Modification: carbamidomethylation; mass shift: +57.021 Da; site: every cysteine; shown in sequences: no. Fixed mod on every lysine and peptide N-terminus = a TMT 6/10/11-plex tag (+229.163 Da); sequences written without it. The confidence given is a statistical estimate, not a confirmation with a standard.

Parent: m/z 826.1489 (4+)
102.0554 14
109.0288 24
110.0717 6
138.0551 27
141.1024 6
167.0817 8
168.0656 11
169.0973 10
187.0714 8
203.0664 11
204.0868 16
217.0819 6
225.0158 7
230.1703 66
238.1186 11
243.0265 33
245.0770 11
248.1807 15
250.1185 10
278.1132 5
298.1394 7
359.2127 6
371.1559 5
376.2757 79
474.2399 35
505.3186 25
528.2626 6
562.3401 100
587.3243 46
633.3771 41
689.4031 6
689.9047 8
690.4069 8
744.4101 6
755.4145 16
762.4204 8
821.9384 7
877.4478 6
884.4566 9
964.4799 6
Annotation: no ion series assigned
Proposed peptide: none found
Neutral mass: 3300.566 Da

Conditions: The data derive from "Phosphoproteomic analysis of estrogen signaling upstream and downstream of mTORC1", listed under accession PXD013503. This sample is of Homo sapiens origin. Experimental condition: strain: MCF-7; material: cells; mixed conditions: estrogen; estrogen plus rapamycin. Instrument used: Q Exactive.